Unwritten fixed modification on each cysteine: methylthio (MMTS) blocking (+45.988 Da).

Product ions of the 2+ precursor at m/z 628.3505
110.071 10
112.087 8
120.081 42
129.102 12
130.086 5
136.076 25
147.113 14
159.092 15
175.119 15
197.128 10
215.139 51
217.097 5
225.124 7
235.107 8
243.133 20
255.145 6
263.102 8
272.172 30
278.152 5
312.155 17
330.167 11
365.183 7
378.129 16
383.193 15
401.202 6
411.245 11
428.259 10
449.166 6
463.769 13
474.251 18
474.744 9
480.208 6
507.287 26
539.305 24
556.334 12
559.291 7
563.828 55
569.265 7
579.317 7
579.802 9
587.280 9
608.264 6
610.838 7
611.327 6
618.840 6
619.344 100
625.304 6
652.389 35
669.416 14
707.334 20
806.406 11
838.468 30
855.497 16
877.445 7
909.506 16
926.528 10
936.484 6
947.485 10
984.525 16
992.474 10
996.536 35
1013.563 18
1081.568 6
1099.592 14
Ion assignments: 112.087: immonium R-NH3; 159.092: immonium W; 175.119: y1; 215.139: a2; 225.124: b2-H2O; 243.133: b2; 255.145: y2-NH3; 272.172: y2; 312.155: b3-H2O; 330.167: b3; 383.193: b4-H2O; 401.202: b4; 411.245: y3-NH3; 463.769: y7^2; 507.287: y8^2; 539.305: y4-NH3; 556.334: y4; 559.291: a5; 563.828: y9^2; 569.265: b5-H2O; 587.280: b5; 619.344: prec-H2O^2; 652.389: y5-NH3; 669.416: y5; 838.468: y6-NH3; 855.497: y6; 909.506: y7-NH3; 926.528: y7; 984.525: b8; 996.536: y8-NH3; 1013.563: y8; 1081.568: b9
Best candidate: ELSAWIQRPR
Confidence: 99%
Modified residues: none | Calculated monoisotopic mass: 1254.6833 Da | Precursor mass error: +2.5 ppm | Share of listed intensity explained: 66% | Backbone bonds with an ion: 8 of 9 | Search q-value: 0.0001 | Measured neutral mass: 1254.686 Da | Residues whose order the peaks leave open: Q7-R8

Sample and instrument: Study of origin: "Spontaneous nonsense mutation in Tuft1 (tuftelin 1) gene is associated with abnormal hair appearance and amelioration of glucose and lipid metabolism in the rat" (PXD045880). The sample was sourced from Rattus norvegicus. The sample: strain: BXH6 recombinant inbred; material: liver; genotype: wild type. The proteins were cleaved with trypsin. Which instrument and fragmentation? Orbitrap Exploris 480 and HCD.